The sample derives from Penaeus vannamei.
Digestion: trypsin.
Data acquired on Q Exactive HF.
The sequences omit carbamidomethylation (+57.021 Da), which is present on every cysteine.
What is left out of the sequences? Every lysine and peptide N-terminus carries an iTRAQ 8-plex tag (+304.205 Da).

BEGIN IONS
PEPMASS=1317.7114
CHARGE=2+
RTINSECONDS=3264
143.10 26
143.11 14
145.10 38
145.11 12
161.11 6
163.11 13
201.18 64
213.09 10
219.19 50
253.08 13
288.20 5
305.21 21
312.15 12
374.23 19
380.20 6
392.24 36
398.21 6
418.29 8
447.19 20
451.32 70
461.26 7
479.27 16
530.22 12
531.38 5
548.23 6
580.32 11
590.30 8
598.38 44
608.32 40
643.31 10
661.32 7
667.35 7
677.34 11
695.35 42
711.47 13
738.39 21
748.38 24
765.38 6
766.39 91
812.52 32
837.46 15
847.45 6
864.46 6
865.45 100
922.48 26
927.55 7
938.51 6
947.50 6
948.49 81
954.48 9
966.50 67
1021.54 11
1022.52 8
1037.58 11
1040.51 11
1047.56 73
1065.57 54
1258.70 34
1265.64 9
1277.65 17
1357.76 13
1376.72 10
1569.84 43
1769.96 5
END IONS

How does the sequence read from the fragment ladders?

The precursor m/z of 1317.7114 at charge 2+ translates to a neutral mass of 2633.408 Da.

We read the y series from the C-terminus, starting from water plus a proton (19.018):
y1 451.32: +432.30 = K(+304.21)
y2 598.38: +147.06 = F
y3 711.47: +113.09 = L/I
y4 812.52: +101.05 = T
y ion 1258.70: +446.18 = a stretch of undetermined residues
y ion 1357.76: +99.06 = V
y ion 1569.84: +212.08 = possibly D + P
y ion 1769.96: +200.12 = possibly L/I + S, or T + V
Intact peptide (MH+) less the final y ion: 864.46 = a stretch of undetermined residues

b series, N-terminal residue first, counted from a proton (1.007):
b1 392.24: +391.23 = S with the terminal +304.21
b2 479.27: +87.03 = S
b3 608.32: +129.05 = E
b4 695.35: +87.03 = S
b5 766.39: +71.04 = A
b6 865.45: +99.06 = V
b7 966.50: +101.05 = T
b8 1065.57: +99.07 = V
b10 1277.65: +212.08 = possibly D + P
b11 1376.72: +99.07 = V

Together the steps give SSESAVTV[212.08]V[446.18]TLFK, with each open stretch written as its mass. L is written for L/I.

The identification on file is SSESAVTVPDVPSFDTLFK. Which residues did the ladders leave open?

- PD: calculated 212.080, observed 212.08
- PSFD: calculated 446.180, observed 446.18
Whole peptide: calculated 2633.405 Da, measured 2633.408.

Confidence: 0.99
Ion assignments: internal-PD = 213.09 | cleaved tag = 305.21 | internal-VPD = 312.15 | b1 = 392.24 | internal-PSFD = 447.19 | y1 = 451.32 | b2-H2O = 461.26 | b2 = 479.27 | internal-PSFDT = 548.23 | a3 = 580.32 | b3-H2O = 590.30 | y2 = 598.38 | b3 = 608.32 | internal-PDVPSF = 643.31 | internal-PSFDTL = 661.32 | a4 = 667.35 | b4-H2O = 677.34 | b4 = 695.35 | y3 = 711.47 | a5 = 738.39 | b5-H2O = 748.38 | b5 = 766.39 | y4 = 812.52 | a6 = 837.46 | b6-H2O = 847.45 | b6 = 865.45 | a7 = 938.51 | b7-H2O = 948.49 | b7 = 966.50 | a8 = 1037.58 | b8-H2O = 1047.56 | b8 = 1065.57 | y8 = 1258.70 | b10 = 1277.65 | y9 = 1357.76 | b11 = 1376.72 | y11 = 1569.84 | y13 = 1769.96